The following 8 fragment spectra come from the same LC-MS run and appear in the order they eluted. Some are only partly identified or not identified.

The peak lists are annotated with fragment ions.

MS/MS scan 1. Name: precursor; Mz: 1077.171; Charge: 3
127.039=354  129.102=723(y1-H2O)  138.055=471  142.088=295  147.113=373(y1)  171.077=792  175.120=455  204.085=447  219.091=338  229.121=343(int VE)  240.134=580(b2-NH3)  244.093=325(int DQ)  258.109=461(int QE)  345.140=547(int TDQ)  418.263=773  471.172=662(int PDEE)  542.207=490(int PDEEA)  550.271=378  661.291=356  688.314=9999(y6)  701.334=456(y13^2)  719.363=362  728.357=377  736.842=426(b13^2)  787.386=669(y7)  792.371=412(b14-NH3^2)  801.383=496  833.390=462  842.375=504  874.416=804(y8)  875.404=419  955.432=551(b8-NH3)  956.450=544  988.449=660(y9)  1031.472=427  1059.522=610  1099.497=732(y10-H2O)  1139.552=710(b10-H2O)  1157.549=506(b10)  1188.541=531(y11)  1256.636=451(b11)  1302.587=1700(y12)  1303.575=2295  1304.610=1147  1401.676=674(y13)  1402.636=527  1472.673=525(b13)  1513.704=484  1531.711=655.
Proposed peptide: QKQEEESLGQVTDQVEVNAQ(+0.98)NSVPDEEAK - toss-up; QKQEEESLGQVTDQVEVNAQN(+0.98)SVPDEEAK - long shot; QKQEEESLGQVTDQVEVN(+0.98)AQNSVPDEEAK - long shot
The peaks do not settle the modification site.
Taxon: Homo sapiens | Observed mass: 3228.491 Da

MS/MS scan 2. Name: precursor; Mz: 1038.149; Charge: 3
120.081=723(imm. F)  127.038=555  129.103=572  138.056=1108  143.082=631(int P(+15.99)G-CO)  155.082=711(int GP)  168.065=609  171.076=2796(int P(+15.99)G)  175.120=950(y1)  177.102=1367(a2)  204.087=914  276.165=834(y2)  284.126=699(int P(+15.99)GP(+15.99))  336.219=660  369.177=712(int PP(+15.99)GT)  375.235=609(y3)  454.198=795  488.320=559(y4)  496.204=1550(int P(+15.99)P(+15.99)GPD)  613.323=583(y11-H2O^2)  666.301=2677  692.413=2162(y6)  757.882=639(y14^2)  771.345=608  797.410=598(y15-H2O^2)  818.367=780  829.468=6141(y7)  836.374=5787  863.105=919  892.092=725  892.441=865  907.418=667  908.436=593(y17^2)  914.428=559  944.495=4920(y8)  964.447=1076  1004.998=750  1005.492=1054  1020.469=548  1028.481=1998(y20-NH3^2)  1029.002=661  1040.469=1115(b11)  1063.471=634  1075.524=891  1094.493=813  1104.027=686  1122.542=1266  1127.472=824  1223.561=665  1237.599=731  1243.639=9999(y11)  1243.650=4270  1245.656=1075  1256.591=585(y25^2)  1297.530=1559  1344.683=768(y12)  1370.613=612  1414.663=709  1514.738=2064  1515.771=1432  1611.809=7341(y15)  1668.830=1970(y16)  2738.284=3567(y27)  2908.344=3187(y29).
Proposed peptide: GFP(+15.99)GP(+15.99)P(+15.99)GPDGLP(+15.99)GSM(+15.99)GPP(+15.99)GTP(+15.99)SVDHGFLVTR - toss-up; GFP(+15.99)GPP(+15.99)GP(+15.99)DGLP(+15.99)GSM(+15.99)GPP(+15.99)GTP(+15.99)SVDHGFLVTR - long shot
The peaks do not settle the modification site.
Observed mass: 3111.425 Da

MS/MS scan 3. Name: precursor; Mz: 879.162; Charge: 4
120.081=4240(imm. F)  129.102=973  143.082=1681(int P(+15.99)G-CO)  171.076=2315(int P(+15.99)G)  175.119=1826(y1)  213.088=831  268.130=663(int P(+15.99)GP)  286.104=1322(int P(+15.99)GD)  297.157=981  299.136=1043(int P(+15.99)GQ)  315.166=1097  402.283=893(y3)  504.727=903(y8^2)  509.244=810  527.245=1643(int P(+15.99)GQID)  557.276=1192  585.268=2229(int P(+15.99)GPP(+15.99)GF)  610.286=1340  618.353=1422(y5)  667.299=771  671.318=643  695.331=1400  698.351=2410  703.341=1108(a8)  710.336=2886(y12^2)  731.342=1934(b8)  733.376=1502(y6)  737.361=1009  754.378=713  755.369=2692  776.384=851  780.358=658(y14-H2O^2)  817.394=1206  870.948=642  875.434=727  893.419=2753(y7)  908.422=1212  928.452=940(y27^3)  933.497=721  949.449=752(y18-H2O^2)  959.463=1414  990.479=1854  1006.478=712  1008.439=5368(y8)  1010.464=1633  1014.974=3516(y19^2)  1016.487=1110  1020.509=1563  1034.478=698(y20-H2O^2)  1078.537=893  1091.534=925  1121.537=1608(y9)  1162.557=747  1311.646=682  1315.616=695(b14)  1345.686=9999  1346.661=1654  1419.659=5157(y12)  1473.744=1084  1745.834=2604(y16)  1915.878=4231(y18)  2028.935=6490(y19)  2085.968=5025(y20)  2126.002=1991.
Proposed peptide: GFP(+15.99)GDAGLP(+15.99)GPP(+15.99)GFLGP(+15.99)P(+15.99)GPAGTP(+15.99)GQIDC(+57.02)DTDVKR - long shot; GFP(+15.99)GDAGLP(+15.99)GPP(+15.99)GFLGPP(+15.99)GP(+15.99)AGTP(+15.99)GQIDC(+57.02)DTDVKR - long shot
The peaks do not settle the modification site.
Observed mass: 3512.619 Da

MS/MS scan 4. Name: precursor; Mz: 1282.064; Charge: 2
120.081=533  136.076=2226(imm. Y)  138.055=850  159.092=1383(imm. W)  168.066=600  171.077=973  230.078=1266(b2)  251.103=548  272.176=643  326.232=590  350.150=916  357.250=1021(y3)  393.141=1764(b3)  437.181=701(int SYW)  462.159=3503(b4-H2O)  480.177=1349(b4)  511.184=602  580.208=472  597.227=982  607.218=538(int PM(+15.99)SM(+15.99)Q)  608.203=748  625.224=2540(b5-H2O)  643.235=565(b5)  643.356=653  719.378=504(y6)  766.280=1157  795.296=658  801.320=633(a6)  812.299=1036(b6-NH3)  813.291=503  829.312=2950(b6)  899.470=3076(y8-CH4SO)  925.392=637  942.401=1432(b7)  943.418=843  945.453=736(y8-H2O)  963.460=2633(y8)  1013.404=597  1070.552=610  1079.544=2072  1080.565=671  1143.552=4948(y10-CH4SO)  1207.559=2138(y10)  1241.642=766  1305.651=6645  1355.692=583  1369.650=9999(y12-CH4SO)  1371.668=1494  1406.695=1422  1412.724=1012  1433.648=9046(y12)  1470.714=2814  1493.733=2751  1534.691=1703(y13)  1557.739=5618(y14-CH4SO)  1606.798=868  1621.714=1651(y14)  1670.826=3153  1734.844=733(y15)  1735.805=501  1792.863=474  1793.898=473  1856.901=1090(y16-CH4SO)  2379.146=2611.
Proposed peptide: NDYSYWLSTPEPM(+15.99)PM(+15.99)SM(+15.99)QPLK - toss-up; NDYSYWLSTPEPM(+15.99)P(+15.99)MSM(+15.99)QPLK - long shot; NDYSYWLSTPEP(+15.99)MPM(+15.99)SM(+15.99)QPLK - long shot
The peaks do not settle the modification site.
Observed mass: 2562.113 Da

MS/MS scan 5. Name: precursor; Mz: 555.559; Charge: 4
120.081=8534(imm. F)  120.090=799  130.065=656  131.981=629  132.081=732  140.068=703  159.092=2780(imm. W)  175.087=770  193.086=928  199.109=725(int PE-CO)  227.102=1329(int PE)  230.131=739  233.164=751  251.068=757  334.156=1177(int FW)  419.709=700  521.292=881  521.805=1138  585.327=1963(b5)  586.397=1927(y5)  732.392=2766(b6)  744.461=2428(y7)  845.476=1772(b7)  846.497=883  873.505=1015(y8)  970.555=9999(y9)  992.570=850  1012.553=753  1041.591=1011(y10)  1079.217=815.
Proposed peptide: KEDLVFIFWAPESAPLK(+14.02)SK - long shot
Observed mass: 2218.207 Da

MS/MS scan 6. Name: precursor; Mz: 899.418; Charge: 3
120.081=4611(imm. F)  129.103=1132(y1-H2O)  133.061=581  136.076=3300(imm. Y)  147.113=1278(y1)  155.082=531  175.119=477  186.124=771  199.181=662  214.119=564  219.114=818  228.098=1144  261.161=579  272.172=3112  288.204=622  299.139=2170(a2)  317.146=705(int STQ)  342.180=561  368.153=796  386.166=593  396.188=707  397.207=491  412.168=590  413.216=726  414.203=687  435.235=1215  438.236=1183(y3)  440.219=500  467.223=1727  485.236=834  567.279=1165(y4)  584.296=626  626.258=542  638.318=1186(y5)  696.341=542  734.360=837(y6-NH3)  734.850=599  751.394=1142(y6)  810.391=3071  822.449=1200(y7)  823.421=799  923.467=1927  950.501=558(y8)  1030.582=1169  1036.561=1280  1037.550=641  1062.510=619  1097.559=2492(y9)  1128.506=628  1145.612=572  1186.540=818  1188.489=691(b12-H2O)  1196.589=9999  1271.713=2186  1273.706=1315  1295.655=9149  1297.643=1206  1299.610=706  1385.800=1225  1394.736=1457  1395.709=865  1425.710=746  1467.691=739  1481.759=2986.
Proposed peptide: YYGGGYGSTQATFM(+15.99)VFQALAQ(+0.98)YQK - very likely
Observed mass: 2695.232 Da

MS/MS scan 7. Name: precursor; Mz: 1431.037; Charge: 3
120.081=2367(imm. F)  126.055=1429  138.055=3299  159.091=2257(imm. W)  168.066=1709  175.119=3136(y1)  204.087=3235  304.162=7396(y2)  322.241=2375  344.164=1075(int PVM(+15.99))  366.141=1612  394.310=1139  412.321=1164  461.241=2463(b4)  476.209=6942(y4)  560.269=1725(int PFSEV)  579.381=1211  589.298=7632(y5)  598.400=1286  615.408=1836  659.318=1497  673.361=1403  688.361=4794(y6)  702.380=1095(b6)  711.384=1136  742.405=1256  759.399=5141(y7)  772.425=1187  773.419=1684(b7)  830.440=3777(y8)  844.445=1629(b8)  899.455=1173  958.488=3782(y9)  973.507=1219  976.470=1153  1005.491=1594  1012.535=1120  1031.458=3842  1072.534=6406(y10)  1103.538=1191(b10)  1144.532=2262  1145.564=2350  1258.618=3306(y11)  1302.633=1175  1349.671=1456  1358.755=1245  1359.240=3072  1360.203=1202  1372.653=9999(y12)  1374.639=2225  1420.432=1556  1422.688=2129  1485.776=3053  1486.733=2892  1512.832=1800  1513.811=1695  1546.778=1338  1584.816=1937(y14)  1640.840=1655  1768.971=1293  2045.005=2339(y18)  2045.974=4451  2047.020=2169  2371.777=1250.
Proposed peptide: FLEALQAAC(+57.02)VPVM(+15.99)LSN(+0.98)GWELPFSEVINWNQAAVIGDER - toss-up; FLEALQAAC(+57.02)VPVM(+15.99)LSNGWELPFSEVINWNQAAVIGDER picked at isotope +1 - long shot; FLEALQAAC(+57.02)VP(+15.99)VMLSNGWELPFSEVINWNQAAVIGDER picked at isotope +1 - long shot
Taxon: Homo sapiens | Observed mass: 4290.089 Da

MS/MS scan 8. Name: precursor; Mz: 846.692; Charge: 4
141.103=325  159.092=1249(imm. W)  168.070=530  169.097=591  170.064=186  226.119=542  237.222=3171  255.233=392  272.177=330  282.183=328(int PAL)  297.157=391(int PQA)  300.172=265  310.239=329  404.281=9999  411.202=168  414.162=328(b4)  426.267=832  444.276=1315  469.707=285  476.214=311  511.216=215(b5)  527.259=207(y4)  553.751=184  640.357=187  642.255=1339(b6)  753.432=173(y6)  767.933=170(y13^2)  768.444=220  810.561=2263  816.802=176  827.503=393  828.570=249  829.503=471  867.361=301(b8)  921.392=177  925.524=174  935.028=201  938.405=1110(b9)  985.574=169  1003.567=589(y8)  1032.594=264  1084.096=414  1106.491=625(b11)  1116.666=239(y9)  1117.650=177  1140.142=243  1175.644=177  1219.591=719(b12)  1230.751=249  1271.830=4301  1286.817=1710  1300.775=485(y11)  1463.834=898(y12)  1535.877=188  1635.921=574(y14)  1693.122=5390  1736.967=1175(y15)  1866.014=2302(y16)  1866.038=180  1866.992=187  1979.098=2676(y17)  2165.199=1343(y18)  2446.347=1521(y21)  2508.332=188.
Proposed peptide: NPSDPMPQAPALWIETTAYALLHLLLH(+57.02)EGK - likely; NPSDPMPQAPALWIETTAYALLHLLLHEGK(+57.02) - long shot
The peaks do not settle the modification site.
Observed mass: 3382.739 Da

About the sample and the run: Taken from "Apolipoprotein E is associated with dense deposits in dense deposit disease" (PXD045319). The sample analysed here came from Homo sapiens. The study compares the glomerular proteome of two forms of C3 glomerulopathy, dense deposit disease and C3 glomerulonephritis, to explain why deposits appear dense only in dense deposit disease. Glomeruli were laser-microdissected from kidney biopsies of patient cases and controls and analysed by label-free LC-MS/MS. Recorded for this sample: material: laser-microdissected glomeruli (FFPE kidney biopsy). Protein cleavage by trypsin.